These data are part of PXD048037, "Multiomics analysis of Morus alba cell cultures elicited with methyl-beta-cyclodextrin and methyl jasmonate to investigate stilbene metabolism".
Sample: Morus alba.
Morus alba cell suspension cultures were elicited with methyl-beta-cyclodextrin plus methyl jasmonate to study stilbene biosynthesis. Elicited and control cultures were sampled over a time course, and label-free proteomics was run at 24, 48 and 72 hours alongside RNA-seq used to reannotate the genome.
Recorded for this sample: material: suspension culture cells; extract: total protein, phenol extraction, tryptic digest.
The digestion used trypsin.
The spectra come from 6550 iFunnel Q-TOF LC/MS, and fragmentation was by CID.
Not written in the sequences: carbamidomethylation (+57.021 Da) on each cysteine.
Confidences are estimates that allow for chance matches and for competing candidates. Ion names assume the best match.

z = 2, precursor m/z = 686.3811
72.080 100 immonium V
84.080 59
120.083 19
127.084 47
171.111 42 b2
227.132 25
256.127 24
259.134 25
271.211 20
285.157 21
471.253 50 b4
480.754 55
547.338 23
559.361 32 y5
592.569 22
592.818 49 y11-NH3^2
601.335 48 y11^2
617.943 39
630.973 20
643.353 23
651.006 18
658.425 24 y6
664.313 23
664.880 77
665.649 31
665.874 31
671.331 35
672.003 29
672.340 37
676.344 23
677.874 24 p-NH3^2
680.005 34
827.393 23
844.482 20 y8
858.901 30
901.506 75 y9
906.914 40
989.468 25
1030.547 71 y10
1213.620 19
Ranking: {"AVK[Carbamyl]EGGEVVTIAR": "90%"}
Modified residues: carbamylation on K3 | Elemental formula: C58H102N18O20 | Share of listed intensity explained: 37% | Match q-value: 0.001 | From protein: Quinone oxidoreductase-like protein (L484_020498, W9SPT9) | Location: 237-249 | Stretches of unproven order: A1-V2, G6-E7, V9-R13